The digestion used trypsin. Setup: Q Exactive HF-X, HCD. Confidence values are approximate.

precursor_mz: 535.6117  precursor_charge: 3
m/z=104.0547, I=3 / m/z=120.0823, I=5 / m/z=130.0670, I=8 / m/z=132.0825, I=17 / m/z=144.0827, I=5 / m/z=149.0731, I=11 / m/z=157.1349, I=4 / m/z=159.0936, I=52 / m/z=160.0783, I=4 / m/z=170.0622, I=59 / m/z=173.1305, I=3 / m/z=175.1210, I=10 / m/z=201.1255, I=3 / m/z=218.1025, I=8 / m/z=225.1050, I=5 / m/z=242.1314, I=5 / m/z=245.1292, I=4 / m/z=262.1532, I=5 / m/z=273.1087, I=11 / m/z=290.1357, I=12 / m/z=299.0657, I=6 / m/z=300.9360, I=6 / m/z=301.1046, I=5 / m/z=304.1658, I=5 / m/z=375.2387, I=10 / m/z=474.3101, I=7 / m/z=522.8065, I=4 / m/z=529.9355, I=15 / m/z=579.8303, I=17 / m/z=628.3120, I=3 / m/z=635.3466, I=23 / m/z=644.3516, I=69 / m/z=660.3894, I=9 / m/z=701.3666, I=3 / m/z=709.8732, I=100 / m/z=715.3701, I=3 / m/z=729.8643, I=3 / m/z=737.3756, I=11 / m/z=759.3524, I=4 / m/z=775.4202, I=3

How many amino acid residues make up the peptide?
Number of residues: 12.

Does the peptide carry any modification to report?
No, nothing to report.

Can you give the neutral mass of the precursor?
M = (m/z − 1.00728) × 3 = 1603.813 Da.

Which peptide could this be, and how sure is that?
WMENIRDWVISR
P(correct): 99%

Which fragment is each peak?
104.0547: immonium M, 159.0936: immonium W, 173.1305: int. IS-CO, 175.1210: y1, 201.1255: int. IS, 245.1292: y2-NH3, 262.1532: y2, 290.1357: a2, 375.2387: y3, 474.3101: y4, 522.8065: y8++, 529.9355: prec-NH3+++, 579.8303: y9++, 635.3466: y10-H2O++, 644.3516: y10++, 660.3894: y5, 701.3666: y11-NH3++, 709.8732: y11++, 775.4202: y6

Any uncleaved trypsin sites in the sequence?
Missed sites: 1, after R6.

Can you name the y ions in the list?
y1, y2, y3, y4, y5, y6, y8, y9, y10 and y11.

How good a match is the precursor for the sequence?
Using the theoretical m/z of 535.6049, one obtains an error of +12.7 ppm.

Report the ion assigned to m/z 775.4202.
Peak m/z 775.4202 -> y6: the last 6 residues (DWVISR), charge 1+.